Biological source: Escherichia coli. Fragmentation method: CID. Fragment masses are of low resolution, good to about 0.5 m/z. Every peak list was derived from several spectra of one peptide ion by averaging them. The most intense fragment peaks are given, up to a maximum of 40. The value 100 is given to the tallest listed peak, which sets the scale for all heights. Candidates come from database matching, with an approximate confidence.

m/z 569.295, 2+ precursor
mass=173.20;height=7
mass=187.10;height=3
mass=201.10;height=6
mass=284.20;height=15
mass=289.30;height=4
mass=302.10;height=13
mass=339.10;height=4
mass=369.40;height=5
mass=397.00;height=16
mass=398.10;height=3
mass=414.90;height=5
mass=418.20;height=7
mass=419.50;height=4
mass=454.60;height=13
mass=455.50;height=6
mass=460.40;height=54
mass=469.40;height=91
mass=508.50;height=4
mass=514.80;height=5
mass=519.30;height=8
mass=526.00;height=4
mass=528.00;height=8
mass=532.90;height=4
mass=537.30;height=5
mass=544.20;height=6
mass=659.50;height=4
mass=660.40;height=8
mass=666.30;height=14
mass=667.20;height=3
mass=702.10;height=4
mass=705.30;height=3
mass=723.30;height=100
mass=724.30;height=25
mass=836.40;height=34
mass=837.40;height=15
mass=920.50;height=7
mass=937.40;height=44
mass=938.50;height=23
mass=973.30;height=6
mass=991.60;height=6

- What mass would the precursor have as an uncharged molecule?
  The calculation (m/z − 1.00728) × 2 returns 1136.575 Da.

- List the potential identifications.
  SLTLGM[+15.9949]TEAAK 0.99

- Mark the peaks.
  173.20 = a2, 284.20 = b3-H2O, 289.30 = y3, 302.10 = b3, 418.20 = y4, 460.40 = y9-H2O^2+, 469.40 = y9^2+, 519.30 = y5, 526.00 = y10^2+, 666.30 = y6, 667.20 = y6 13C, 705.30 = y7-H2O, 723.30 = y7, 724.30 = y7 13C, 836.40 = y8, 837.40 = y8 13C, 937.40 = y9, 938.50 = y9 13C, 991.60 = b10

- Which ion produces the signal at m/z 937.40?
  That peak, m/z 937.40, is y9: the last 9 residues (TLGMTEAAK), charge 1+.